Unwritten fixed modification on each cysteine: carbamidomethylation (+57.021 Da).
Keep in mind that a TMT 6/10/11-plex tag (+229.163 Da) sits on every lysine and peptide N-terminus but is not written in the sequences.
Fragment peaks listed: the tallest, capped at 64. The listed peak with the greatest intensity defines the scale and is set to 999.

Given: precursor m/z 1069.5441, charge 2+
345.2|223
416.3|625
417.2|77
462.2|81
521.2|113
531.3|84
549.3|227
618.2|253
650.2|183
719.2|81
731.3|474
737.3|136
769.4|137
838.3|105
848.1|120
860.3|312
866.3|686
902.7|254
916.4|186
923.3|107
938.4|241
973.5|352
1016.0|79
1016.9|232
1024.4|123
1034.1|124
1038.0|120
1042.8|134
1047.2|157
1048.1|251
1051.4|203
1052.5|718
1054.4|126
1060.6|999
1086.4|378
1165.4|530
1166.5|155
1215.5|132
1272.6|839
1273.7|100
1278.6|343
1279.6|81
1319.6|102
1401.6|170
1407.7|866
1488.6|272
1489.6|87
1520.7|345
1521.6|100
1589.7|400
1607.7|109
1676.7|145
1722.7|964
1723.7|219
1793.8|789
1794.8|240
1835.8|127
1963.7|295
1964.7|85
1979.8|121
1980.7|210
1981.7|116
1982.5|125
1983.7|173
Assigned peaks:
| m/z | ion |
|---|---|
| 416.3 | y3 |
| 531.3 | y4 |
| 618.2 | y5 |
| 731.3 | y6 |
| 860.3 | y7 |
| 973.5 | y8 |
| 1086.4 | y9 |
| 1215.5 | y10 |
| 1272.6 | y11 |
| 1401.6 | y12 |
| 1488.6 | y13 |
| 1589.7 | y14 |
| 1793.8 | y16 |
| 345.2 | b1 |
| 549.3 | b3 |
| 650.2 | b4 |
| 737.3 | b5 |
| 866.3 | b6 |
| 923.3 | b7 |
| 1052.5 | b8 |
| 1165.4 | b9 |
| 1278.6 | b10 |
| 1407.7 | b11 |
| 1520.7 | b12 |
| 1607.7 | b13 |
| 1722.7 | b14 |
| 1835.8 | b15 |
| 719.2 | b5-H2O |
| 521.2 | a3 |
| 838.3 | a6 |
| 1024.4 | a8 |
| 1060.6 | parent-H2O++ |
| 417.2 | y3 M+1 |
| 1166.5 | b9 M+1 |
| 1273.7 | y11 M+1 |
| 1279.6 | b10 M+1 |
| 1489.6 | y13 M+1 |
| 1521.6 | b12 M+1 |
| 1723.7 | b14 M+1 |
| 1794.8 | y16 M+1 |
Plausible peptides:
* DGFTSEGEILEISDIQR, 99%
Chemical formula: C89[13C]4H149N22[15N]O34
Theoretical neutral mass: 2137.0742 Da
Error: -0.3 ppm
From protein: IgLON family member 5 (Iglon5, Q8HW98)
Residues: 171-187
Species: Mus musculus
Precursor neutral mass: 2137.074 Da
Residues whose order the peaks leave open: G2-F3, Q16-R17

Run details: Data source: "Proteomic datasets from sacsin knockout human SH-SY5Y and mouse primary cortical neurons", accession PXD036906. Taxon: Mus musculus. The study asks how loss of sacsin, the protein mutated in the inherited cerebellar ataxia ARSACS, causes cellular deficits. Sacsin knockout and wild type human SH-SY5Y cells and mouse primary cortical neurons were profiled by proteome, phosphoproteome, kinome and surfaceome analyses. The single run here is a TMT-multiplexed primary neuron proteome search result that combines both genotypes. Proteins were digested with trypsin. Fragmented by CID. The fragment scans are low resolution (about ±0.5 m/z).